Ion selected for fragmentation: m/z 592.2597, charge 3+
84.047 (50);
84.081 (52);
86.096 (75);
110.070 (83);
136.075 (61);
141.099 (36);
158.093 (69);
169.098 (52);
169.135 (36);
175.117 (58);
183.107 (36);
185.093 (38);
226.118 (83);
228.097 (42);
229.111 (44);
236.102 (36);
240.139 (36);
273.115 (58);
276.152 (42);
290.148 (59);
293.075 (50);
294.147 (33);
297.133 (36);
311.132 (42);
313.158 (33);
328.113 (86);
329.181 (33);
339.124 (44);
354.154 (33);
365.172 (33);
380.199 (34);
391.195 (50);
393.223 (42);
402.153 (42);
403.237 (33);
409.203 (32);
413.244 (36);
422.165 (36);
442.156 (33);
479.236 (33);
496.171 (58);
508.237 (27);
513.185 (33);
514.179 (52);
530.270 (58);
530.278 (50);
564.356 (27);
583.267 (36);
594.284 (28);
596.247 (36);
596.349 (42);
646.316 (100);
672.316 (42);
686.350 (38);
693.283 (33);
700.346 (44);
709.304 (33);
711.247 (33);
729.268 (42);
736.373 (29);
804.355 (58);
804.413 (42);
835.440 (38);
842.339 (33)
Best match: NPDDADTLESANEIDR
ID confidence: almost certain
Also possible: nothing close
Elemental formula: C70H111N21O33; Calculated monoisotopic mass: 1773.7653 Da; Error: -4.5 ppm; Explained intensity: 29%; Bonds covered: 8 of 15; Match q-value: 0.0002; Source protein: Uncharacterized aminotransferase YhxA (yhxA, P33189); Location: 190-205; Organism: Bacillus subtilis; Neutral mass: 1773.757 Da; Residues whose order the peaks leave open: N1-D4, D6-T7, E9-A11, N12-E13
What each peak is: 86.10 -> imm(L/I), 158.09 -> y1-NH3, 175.12 -> y1, 273.12 -> y2-NH3, 290.15 -> y2, 328.11 -> int. PDD, 403.24 -> y3, 442.16 -> b4, 496.17 -> b5-NH3, 513.19 -> b5, 514.18 -> int. PDDAD, 646.32 -> y5, 711.25 -> b7-H2O, 729.27 -> b7, 842.34 -> b8

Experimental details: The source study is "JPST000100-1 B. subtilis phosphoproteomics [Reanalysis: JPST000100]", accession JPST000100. Species sampled: Bacillus subtilis. The digestion used trypsin. Recorded on TripleTOF 5600.